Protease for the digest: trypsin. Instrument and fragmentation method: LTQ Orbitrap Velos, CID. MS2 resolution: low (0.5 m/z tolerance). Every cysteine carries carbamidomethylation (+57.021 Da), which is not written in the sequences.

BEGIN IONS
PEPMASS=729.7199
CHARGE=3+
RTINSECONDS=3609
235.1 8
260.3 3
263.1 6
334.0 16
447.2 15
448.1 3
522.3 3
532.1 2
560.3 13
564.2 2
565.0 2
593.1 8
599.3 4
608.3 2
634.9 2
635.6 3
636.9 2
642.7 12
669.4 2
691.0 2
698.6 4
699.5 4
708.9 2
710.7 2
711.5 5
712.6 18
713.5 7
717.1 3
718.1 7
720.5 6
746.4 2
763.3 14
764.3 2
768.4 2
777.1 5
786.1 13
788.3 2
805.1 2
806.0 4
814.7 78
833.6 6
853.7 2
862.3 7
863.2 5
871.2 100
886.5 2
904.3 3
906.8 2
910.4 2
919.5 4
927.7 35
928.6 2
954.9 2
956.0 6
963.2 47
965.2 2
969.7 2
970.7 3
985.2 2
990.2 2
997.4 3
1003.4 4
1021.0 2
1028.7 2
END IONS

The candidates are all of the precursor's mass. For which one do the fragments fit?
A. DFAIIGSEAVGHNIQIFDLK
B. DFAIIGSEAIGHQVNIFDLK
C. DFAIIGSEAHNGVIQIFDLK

Choose A, DFAIIGSEAVGHNIQIFDLK. Looking at matched b and y ions, we get 25 for A, 18 for B and 20 for C.

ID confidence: 99%
Assignments: 260.3 = y2, 522.3 = y4, 763.3 = y6, 593.1 = y10(2+), 786.1 = y14(2+), 814.7 = y15(2+), 871.2 = y16(2+), 927.7 = y17(2+), 963.2 = y18(2+), 263.1 = b2, 334.0 = b3, 447.2 = b4, 560.3 = b5, 904.3 = b9, 1003.4 = b10, 712.6 = b14(2+), 1021.0 = b19(2+), 235.1 = a2, 642.7 = y11(2+) or y18(3+), 448.1 = b4 M+1, 764.3 = y6 M+1